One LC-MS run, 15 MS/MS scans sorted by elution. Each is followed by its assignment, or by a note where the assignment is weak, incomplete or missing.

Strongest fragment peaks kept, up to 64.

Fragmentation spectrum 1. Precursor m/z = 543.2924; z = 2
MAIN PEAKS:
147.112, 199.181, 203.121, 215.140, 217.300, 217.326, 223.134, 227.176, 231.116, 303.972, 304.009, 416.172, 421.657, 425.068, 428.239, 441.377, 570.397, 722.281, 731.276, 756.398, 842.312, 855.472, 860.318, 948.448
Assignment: MVVSNHAVTK (0.65)
Peak labels:
y1	147.112
a2	203.121
b2	231.116
y8^2	428.239
y7	756.398
y8	855.472

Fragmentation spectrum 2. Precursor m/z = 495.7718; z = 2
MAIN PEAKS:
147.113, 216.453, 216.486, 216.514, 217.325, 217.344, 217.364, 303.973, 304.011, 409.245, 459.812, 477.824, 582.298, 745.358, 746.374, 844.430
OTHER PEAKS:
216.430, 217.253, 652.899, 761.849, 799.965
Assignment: NVRPDYVK (0.55)
Peak labels:
y1	147.113
y3	409.245
b5	582.298
b6	745.358
b7	844.430

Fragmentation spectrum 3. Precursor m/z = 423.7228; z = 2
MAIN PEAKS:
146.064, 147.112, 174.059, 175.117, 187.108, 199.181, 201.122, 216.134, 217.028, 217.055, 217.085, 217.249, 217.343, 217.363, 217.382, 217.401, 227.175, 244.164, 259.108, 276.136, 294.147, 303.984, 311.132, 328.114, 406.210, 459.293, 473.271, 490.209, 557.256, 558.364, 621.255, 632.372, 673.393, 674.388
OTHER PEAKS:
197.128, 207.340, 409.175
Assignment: [+42.0106]-MDVSKPK (0.80)
Peak labels:
a1	146.064
y1	147.112
b1	174.059
y2	244.164
y4	459.293
y5	558.364
y6	673.393

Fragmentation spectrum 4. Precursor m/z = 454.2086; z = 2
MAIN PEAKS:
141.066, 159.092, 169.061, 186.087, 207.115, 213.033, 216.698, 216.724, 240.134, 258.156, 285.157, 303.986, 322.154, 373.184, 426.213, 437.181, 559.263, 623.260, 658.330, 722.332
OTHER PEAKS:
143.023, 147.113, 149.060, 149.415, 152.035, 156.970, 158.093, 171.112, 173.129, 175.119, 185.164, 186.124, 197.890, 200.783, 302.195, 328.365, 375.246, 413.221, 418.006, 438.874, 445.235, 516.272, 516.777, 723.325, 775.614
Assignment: ANVWDM[+15.9949]R (0.90)
Mods: oxidation on M6; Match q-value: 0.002
Peak labels:
a2	158.093
Imm-W	159.092
b2-NH3	169.061
y1	175.119
b2	186.087
y2-CH4SO	258.156
b3	285.157
y2	322.154
y3-CH4SO	373.184
y3	437.181
y4-CH4SO	559.263
y4	623.260
y5-CH4SO	658.330
y5	722.332

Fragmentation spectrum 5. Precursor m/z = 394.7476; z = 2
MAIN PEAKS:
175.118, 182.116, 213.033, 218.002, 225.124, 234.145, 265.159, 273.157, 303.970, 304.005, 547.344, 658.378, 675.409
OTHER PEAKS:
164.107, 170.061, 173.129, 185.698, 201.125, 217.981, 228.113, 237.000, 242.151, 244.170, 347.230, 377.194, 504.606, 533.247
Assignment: LQSLLSK (0.70)
Peak labels:
b2-NH3	225.124
y2	234.145
b2	242.151
y3	347.230
y5	547.344
y6-NH3	658.378
y6	675.409

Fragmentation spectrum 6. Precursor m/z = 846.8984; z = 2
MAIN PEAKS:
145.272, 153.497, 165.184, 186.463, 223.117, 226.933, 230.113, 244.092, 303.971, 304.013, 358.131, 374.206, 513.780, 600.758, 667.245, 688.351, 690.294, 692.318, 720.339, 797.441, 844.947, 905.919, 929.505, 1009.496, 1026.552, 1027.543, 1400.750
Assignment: no confident match

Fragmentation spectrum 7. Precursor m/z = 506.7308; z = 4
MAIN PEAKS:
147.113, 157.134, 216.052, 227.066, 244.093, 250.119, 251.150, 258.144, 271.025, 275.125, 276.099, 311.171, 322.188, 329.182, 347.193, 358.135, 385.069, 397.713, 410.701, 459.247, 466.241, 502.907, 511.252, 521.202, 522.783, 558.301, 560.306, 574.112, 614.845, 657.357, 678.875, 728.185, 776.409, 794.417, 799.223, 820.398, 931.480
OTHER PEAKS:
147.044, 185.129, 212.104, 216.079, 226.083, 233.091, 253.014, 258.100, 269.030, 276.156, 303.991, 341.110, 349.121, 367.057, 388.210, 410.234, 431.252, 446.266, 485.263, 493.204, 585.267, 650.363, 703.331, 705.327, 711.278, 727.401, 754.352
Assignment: none found

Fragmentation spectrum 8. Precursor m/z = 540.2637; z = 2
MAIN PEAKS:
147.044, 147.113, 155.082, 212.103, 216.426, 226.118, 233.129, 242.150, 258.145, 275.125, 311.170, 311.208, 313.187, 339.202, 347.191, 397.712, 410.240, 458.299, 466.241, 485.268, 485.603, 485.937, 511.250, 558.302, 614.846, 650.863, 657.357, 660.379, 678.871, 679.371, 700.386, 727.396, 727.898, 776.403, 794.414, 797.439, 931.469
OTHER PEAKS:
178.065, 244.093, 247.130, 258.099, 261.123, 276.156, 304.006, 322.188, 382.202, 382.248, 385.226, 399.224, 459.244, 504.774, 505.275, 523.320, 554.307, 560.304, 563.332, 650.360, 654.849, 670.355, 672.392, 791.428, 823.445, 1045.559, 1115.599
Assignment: C[+57.0215]QDFAPTLK (0.35)
Peak labels:
y1	147.113
y4	458.299
y7	791.428

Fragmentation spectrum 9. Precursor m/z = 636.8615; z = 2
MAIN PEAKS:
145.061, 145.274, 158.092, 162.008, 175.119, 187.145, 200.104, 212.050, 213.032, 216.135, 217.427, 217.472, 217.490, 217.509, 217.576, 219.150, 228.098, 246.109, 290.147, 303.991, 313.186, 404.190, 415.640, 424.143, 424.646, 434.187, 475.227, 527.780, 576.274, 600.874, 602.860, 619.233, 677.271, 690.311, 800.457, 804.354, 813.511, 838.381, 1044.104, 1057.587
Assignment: unassigned

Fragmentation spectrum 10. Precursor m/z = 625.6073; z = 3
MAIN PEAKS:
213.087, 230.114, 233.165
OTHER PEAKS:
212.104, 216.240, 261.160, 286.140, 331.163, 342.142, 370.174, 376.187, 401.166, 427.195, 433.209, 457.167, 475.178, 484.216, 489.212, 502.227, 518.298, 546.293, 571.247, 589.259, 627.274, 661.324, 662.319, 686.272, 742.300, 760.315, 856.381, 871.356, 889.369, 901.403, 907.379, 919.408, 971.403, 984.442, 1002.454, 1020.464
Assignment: GSSQPSVSEDAHSQEDSK (0.60)
Peak labels:
y3-H2O	331.163
b4-H2O	342.142
y8	901.403

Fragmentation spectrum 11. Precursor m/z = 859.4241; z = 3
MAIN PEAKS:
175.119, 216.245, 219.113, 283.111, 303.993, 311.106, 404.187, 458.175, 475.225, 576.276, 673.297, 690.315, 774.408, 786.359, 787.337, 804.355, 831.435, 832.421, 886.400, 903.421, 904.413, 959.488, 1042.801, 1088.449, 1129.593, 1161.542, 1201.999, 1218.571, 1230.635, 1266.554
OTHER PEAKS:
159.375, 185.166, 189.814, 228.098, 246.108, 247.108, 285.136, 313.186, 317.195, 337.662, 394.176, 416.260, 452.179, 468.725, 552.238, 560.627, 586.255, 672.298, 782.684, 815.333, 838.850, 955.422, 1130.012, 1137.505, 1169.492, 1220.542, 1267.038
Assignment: HFSLANNSTM[+15.9949]VQTGIQGGATEVAAR (0.90)
Mods: oxidation on M10; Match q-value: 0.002
Peak labels:
y1	175.119
b2	285.136
y3	317.195
y4	416.260
y8	774.408
y9	831.435
b9-NH3	955.422
y10	959.488
y12	1129.593
b11	1218.571
y13	1230.635

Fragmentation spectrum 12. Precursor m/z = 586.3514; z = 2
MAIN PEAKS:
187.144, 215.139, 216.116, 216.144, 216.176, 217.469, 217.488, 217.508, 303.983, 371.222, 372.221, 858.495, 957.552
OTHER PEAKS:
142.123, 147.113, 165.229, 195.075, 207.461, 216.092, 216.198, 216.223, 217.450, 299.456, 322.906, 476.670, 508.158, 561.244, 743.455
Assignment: TIVDEQLLLK (0.80)
Peak labels:
y1	147.113
a2	187.144
b2	215.139
y7	858.495
y8	957.552

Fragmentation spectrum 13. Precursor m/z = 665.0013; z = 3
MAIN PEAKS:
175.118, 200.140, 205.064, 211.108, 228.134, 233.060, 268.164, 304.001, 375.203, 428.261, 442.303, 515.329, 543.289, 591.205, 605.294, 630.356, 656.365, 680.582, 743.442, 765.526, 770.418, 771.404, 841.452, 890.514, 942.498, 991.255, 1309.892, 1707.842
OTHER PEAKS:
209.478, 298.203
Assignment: unidentified

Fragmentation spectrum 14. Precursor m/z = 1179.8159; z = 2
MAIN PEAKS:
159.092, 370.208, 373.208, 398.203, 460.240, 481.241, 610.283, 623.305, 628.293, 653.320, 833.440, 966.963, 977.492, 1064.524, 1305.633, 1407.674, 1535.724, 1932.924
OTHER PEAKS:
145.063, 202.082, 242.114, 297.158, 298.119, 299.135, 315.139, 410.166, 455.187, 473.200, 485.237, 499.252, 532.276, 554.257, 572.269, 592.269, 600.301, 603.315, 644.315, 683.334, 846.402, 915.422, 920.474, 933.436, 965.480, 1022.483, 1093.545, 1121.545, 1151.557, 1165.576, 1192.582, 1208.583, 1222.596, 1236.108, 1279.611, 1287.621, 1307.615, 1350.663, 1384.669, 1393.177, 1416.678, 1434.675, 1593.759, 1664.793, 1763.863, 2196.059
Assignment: no confident match

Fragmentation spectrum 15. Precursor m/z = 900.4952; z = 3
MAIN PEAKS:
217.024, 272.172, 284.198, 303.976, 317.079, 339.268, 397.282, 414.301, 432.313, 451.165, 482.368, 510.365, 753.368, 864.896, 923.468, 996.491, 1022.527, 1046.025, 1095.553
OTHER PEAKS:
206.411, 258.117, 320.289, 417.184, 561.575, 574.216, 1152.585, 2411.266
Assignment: not identified

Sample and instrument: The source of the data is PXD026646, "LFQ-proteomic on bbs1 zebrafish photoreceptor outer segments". Taxonomy: Danio rerio. Study of the role of Bbs1/BBSome in zebrafish photoreceptor outer segment protein composition. Outer segments were mechanically isolated and sucrose-gradient enriched from adult (5 month) zygotic bbs1 mutants and wild-type sibling controls (4 pooled samples each) and analysed by label-free quantitative proteomics. The sample: material: photoreceptor outer segments (retina); genotype: wild type sibling; time: adult, 5 months; extract: sucrose gradient enriched outer segments. Protein cleavage by trypsin. MS instrument: Q Exactive HF | fragmentation: HCD.